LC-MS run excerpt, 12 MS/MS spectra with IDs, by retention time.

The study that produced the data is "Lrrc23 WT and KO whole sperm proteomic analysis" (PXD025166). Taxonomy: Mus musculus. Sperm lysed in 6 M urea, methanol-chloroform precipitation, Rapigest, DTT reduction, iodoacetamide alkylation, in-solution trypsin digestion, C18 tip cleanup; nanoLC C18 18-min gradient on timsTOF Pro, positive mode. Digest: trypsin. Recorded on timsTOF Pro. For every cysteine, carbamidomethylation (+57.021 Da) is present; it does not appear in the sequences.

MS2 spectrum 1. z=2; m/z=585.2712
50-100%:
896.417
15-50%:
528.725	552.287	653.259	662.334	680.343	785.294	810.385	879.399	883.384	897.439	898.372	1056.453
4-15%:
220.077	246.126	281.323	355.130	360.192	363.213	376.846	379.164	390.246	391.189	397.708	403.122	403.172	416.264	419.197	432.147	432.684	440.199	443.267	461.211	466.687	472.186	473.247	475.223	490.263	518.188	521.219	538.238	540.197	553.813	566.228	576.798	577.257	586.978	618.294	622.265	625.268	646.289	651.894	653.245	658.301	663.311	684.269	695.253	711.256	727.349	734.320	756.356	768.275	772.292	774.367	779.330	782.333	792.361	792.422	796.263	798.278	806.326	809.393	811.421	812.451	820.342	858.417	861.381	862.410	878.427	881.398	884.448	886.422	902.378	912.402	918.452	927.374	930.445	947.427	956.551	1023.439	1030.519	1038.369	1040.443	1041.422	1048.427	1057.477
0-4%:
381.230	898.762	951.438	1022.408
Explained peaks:
- y3, 381.23
- y5, 552.29
- y6, 680.34
- y7, 809.39
- y8, 896.42
- y9, 1056.45
- y9²⁺, 528.73
- b9, 1023.44
- y3-H2O, 363.21
- y6-NH3, 663.31
- y7-NH3, 792.36
- y8-H2O, 878.43
- y8-NH3, 879.40
- y8-NH3²⁺, 440.20
- b4-H2O, 472.19
- b7-NH3, 772.29
- a2, 246.13
Top candidate: LCSEQGNHPK (99%)
Molecular formula: C47H76N16O17S | Theoretical neutral mass: 1168.5295 Da | Precursor mass error: -1.4 ppm | Intensity explained: 30% | Cleavages seen: 7 of 9 | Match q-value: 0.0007 | Precursor neutral mass: 1168.528 Da

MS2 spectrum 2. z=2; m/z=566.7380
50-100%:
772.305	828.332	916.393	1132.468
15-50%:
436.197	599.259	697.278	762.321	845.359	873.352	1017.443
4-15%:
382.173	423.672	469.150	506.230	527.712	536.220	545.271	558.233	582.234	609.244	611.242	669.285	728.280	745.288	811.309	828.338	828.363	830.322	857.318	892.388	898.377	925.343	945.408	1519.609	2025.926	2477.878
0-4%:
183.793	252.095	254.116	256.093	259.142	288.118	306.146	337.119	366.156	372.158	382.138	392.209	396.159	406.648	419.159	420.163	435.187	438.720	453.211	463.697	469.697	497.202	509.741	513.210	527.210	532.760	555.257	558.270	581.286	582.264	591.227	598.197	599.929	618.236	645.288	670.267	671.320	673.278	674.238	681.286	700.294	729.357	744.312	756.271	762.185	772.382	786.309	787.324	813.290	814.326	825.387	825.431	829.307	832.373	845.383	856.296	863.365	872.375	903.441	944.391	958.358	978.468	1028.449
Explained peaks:
- y7, 845.36
- y8, 916.39
- b3, 288.12
- b8, 829.31
- b9, 958.36
- y7-NH3, 828.34
- y8-H2O, 898.38
- b8-H2O, 811.31
- precursor-NH3²⁺, 558.23
- precursor, 1132.47
Top candidate: SEAAPEEDER (85%)
Molecular formula: C44H69N13O22 | Theoretical neutral mass: 1131.4680 Da | Precursor mass error: -5.8 ppm | Intensity explained: 27% | Cleavages seen: 4 of 9 | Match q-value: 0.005 | Precursor neutral mass: 1131.461 Da

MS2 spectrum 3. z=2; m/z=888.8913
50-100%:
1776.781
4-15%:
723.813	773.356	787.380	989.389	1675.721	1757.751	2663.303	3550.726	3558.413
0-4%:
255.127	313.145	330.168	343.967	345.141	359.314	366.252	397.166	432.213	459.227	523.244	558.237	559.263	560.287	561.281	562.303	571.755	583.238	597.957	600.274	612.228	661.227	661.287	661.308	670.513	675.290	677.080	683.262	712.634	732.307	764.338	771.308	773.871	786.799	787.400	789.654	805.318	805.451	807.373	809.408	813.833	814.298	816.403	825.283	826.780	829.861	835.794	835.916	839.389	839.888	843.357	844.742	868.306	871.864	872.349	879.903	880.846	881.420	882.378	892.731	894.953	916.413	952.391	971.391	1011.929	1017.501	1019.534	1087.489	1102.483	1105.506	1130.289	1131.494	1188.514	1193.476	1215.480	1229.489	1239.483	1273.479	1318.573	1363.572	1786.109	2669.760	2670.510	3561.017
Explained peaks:
- y5, 561.28
- y7, 787.38
- y8, 916.41
- y10, 1102.48
- y12, 1318.57
- y13²⁺, 723.81
- y14²⁺, 773.36
- b3, 330.17
- b5, 559.26
- b9, 989.39
- b11, 1215.48
- y14-H2O²⁺, 764.34
- b7-H2O, 771.31
- b9-H2O, 971.39
Top candidate: TEVQTDDAEPEPTESK at M+1 (90%)
Molecular formula: C72H114N18O34 | Theoretical neutral mass: 1774.7745 Da | Intensity explained: 16% | Cleavages seen: 8 of 15 | Precursor neutral mass: 1775.768 Da (M+1 peak)

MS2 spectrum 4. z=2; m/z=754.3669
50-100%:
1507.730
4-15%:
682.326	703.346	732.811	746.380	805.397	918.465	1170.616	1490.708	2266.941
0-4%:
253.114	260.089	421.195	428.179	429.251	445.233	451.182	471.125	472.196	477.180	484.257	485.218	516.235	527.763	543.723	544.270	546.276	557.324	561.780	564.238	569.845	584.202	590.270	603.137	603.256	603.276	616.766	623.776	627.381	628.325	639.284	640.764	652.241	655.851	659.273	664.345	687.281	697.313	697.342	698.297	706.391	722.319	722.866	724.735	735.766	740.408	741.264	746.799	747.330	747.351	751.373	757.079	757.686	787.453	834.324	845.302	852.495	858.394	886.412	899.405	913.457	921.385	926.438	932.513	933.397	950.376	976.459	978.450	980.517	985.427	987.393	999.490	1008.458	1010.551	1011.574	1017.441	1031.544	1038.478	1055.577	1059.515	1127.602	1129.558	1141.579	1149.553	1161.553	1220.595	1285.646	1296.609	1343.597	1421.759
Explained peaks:
- y8, 805.40
- y9, 918.47
- y10, 1031.54
- b4, 477.18
- b5, 590.27
- b6, 703.35
- b8, 976.46
- b11²⁺, 603.28
- y7-NH3, 628.33
- b13-H2O, 1343.60
- precursor, 1507.73
Top candidate: SHDHLLCLDGGGVK (90%)
Molecular formula: C63H102N20O21S | Theoretical neutral mass: 1506.7249 Da | Precursor mass error: -3.8 ppm | Intensity explained: 40% | Cleavages seen: 5 of 13 | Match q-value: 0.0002 | Precursor neutral mass: 1506.719 Da

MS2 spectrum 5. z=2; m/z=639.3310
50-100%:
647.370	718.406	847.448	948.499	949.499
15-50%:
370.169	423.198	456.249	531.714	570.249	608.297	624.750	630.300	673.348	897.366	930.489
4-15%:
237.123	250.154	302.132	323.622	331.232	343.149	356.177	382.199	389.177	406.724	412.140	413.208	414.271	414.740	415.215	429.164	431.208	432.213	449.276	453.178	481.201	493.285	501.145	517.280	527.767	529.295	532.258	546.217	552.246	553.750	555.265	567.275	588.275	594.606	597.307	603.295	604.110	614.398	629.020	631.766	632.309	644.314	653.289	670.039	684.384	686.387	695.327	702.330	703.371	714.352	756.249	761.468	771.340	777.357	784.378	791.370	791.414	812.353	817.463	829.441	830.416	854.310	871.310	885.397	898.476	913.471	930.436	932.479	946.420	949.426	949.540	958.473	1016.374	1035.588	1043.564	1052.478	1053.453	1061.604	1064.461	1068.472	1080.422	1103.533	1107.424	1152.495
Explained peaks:
- y3, 331.23
- y6, 647.37
- y7, 718.41
- y8, 847.45
- y9, 948.50
- b4, 431.21
- y4-H2O, 414.27
- y5-NH3, 529.30
- y8-H2O, 829.44
- y8-NH3, 830.42
- y9-H2O, 930.49
- y10-H2O, 1043.56
- int. TEA, 302.13
- int. ITEA, 415.22
- y9+i, 949.50
Top candidate: DTITEATNTAIK (99%)
Molecular formula: C53H92N14O22 | Theoretical neutral mass: 1276.6511 Da | Precursor mass error: -2.8 ppm | Intensity explained: 33% | Cleavages seen: 5 of 11 | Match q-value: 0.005 | Precursor neutral mass: 1276.647 Da

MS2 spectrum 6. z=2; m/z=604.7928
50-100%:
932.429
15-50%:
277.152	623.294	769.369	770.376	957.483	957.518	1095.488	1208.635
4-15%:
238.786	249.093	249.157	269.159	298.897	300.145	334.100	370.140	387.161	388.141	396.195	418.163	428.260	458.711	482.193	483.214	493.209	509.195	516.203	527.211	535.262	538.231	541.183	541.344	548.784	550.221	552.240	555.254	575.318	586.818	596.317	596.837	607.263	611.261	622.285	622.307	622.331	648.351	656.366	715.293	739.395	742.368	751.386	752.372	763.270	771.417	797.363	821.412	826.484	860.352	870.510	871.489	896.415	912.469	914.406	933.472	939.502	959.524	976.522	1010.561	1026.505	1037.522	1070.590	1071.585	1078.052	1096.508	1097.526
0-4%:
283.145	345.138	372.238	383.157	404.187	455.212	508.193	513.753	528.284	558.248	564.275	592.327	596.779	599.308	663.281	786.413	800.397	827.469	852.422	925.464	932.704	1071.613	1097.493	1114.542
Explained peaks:
- y5, 535.26
- y6, 622.31
- y7, 769.37
- y8, 932.43
- y9, 1095.49
- b2, 277.15
- y8-H2O, 914.41
- a2, 249.16
Top candidate: IYYFSSTEAK (99%)
Molecular formula: C57H81N11O18 | Theoretical neutral mass: 1207.5761 Da | Precursor mass error: -4.2 ppm | Intensity explained: 24% | Cleavages seen: 5 of 9 | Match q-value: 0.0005 | Precursor neutral mass: 1207.571 Da

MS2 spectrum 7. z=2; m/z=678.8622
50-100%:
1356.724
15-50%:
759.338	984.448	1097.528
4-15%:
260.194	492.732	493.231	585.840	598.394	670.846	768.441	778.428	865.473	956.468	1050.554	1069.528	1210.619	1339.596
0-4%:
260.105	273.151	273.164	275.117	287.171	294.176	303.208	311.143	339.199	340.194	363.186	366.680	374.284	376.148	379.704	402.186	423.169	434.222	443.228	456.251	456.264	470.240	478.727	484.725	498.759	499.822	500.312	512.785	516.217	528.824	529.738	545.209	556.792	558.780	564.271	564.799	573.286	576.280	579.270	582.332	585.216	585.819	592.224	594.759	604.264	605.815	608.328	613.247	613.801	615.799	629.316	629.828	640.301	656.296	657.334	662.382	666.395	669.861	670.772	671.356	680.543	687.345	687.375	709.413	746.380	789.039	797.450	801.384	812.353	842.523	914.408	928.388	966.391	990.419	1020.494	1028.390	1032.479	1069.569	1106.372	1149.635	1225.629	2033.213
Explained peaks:
- y2, 260.19
- y5, 598.39
- y7, 842.52
- y10²⁺, 585.84
- b7, 759.34
- b9, 984.45
- b9²⁺, 492.73
- b10, 1097.53
- b11, 1210.62
- b11²⁺, 605.82
- precursor-H2O²⁺, 669.86
- precursor, 1356.72
- int. PFPQ, 470.24
- b9²⁺+i, 493.23
Top candidate: ADDGRPFPQIIK (95%)
Molecular formula: C61H97N17O18 | Theoretical neutral mass: 1355.7197 Da | Precursor mass error: -7.3 ppm | Intensity explained: 49% | Cleavages seen: 6 of 11 | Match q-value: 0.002 | Precursor neutral mass: 1355.710 Da

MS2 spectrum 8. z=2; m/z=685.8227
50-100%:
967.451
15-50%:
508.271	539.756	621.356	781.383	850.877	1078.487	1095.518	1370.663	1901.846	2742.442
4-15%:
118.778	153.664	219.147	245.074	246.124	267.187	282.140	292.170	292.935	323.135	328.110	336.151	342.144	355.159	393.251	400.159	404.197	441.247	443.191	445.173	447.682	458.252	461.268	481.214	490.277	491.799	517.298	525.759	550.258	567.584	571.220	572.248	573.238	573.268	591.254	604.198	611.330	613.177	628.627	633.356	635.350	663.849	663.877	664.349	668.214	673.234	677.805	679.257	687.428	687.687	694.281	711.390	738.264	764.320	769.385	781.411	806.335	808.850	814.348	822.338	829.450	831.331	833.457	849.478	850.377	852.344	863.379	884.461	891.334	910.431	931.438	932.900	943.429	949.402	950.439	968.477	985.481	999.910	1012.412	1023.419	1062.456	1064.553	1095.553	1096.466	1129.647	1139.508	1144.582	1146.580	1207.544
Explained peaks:
- y3, 393.25
- y4, 508.27
- y5, 621.36
- y6, 781.38
- y7, 910.43
- y8, 967.45
- y9, 1095.52
- b4, 404.20
- b8, 863.38
- y8-NH3, 950.44
- y9-NH3, 1078.49
- y9-NH3²⁺, 539.76
- b6-H2O, 572.25
- b6-NH3, 573.24
Top candidate: AGFQGECIDFVK (99%)
Molecular formula: C61H91N15O19S | Theoretical neutral mass: 1369.6336 Da | Precursor mass error: -2.0 ppm | Intensity explained: 30% | Cleavages seen: 7 of 11 | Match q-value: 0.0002 | Precursor neutral mass: 1369.631 Da

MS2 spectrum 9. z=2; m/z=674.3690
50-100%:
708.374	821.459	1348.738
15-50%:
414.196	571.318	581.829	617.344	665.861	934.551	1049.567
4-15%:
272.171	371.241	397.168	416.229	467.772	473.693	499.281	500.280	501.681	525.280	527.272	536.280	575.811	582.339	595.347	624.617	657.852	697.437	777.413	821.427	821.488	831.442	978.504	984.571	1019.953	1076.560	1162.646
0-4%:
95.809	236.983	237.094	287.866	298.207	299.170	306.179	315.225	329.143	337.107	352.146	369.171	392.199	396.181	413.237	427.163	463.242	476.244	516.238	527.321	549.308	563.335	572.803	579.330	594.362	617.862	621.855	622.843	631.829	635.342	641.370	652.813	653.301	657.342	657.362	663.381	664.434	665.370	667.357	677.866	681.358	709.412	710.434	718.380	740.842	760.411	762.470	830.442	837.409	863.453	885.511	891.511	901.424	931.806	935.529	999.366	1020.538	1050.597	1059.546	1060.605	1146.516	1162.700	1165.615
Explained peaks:
- y2, 272.17
- y3, 371.24
- y4, 500.28
- y5, 571.32
- y6, 708.37
- y7, 821.46
- y8, 934.55
- y8²⁺, 467.77
- y9, 1049.57
- y9²⁺, 525.28
- y10, 1162.65
- y10²⁺, 581.83
- y11²⁺, 617.34
- b3, 299.17
- b4, 414.20
- b5, 527.27
- b7, 777.41
- b10, 1076.56
- b4-H2O, 396.18
- b4-NH3, 397.17
- b7-NH3, 760.41
- b8-H2O, 830.44
- b8-NH3, 831.44
- b8-NH3²⁺, 416.23
- b10-NH3, 1059.55
- a5, 499.28
- precursor-H2O²⁺, 665.37
- precursor-NH3²⁺, 665.86
- int. ALDI, 413.24
Top candidate: NALDILHAEVPR (99%)
Molecular formula: C59H98N18O18 | Theoretical neutral mass: 1346.7306 Da | Precursor mass error: -5.3 ppm | Intensity explained: 58% | Cleavages seen: 10 of 11 | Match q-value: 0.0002 | Precursor neutral mass: 1346.723 Da

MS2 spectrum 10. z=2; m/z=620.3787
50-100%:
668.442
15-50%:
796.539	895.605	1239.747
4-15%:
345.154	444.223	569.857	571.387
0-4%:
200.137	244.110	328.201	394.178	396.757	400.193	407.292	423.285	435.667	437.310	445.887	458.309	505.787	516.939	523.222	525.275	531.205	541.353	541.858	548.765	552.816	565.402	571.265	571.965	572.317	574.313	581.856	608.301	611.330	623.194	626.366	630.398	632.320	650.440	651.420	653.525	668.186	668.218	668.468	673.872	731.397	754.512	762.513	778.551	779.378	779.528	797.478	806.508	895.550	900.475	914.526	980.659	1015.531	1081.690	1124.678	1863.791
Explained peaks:
- y4, 444.22
- y5, 572.32
- y8, 914.53
- b6, 668.44
- b7, 796.54
- y9-NH3²⁺, 505.79
- b6-H2O, 650.44
- b6-NH3, 651.42
- b7-NH3, 779.53
Top candidate: VLLSRVKGPDR (90%)
Molecular formula: C54H98N18O15 | Theoretical neutral mass: 1238.7459 Da | Precursor mass error: -2.5 ppm | Intensity explained: 47% | Cleavages seen: 3 of 10 | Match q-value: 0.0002 | Precursor neutral mass: 1238.743 Da

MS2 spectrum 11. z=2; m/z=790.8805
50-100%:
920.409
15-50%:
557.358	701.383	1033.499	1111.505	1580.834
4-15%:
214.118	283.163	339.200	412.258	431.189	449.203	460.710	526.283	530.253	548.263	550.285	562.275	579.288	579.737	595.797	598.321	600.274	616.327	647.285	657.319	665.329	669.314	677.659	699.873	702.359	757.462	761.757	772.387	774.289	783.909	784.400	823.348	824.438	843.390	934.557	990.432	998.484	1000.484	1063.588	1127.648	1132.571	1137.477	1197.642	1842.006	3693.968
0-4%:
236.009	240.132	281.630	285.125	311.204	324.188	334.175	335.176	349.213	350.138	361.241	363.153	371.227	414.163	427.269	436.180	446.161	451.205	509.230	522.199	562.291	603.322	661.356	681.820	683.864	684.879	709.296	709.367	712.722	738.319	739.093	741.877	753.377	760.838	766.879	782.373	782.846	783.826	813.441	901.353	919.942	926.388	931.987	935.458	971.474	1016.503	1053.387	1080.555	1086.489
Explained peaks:
- y4, 579.29
- y6, 823.35
- y7, 920.41
- y7²⁺, 460.71
- y8, 1033.50
- y9, 1132.57
- b4, 449.20
- b5, 548.26
- b6, 661.36
- b4-H2O, 431.19
- b5-H2O, 530.25
- precursor-NH3²⁺, 782.37
- int. SFV, 334.18
- int. DSF, 350.14
Top candidate: VDSFVIPEDFQER (90%)
Molecular formula: C71H105N17O24 | Theoretical neutral mass: 1579.7518 Da | Precursor mass error: -3.4 ppm | Intensity explained: 32% | Cleavages seen: 5 of 12 | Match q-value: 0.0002 | Precursor neutral mass: 1579.746 Da

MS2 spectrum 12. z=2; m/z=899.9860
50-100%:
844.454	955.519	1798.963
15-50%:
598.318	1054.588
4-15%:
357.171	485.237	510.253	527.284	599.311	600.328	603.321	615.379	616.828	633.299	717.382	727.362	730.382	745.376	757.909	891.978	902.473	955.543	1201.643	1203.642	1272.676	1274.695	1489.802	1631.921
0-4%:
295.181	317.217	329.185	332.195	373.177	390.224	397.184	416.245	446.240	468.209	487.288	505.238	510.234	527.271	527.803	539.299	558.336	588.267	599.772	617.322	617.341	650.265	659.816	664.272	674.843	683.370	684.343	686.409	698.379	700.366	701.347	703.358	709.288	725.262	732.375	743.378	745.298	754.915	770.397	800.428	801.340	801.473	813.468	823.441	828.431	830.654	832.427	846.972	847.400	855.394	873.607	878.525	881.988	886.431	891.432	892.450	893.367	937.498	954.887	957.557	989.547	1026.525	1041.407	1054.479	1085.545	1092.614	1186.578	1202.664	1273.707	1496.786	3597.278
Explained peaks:
- y3, 317.22
- y7, 615.38
- y8, 686.41
- y11, 955.52
- y12, 1054.59
- y12²⁺, 527.80
- y13, 1201.64
- y14, 1272.68
- b5, 527.28
- b6, 598.32
- b7, 745.38
- b8, 844.45
- y11-H2O, 937.50
- y16-NH3, 1496.79
- b5-NH3, 510.25
- precursor, 1798.96
- int. QAFV, 446.24
Top candidate: IGDLQAFVGPDAGGIAGLK (90%)
Molecular formula: C81H131N21O25 | Theoretical neutral mass: 1797.9625 Da | Precursor mass error: -2.8 ppm | Intensity explained: 55% | Cleavages seen: 7 of 18 | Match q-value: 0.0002 | Precursor neutral mass: 1797.957 Da